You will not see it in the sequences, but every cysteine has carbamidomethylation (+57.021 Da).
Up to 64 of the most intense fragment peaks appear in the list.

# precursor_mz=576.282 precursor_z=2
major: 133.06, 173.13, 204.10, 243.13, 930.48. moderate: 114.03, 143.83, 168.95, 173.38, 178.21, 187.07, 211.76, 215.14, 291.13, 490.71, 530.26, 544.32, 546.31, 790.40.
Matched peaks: 133.06 y1, 204.10 y2, 291.13 y3, 243.13 b2, 790.40 b7, 187.07 y2-17, 530.26 b5-18, 215.14 a2
Matches:
1. IEFASLEASAN	almost certain
Mods: none | Calculated mass: 1150.5506 Da | Explained intensity: 56% | Backbone bonds with an ion: 5 of 10 | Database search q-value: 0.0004 | Protein: T4-like virus tail tube protein gp19 (FEAC_09130, A0A0D8FVS7) | Location: 132-142 | Protein's organism: Ferrimicrobium acidiphilum | Measured neutral mass: 1150.549 Da

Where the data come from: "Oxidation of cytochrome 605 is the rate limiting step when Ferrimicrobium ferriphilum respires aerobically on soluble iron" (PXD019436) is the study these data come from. Biological source: Ferrimicrobium acidiphilum DSM 19497. Experimental condition: strain: DSM 19497; material: cells. The digesting enzyme was trypsin. Instrument used: Orbitrap Fusion. Fragmentation used: HCD.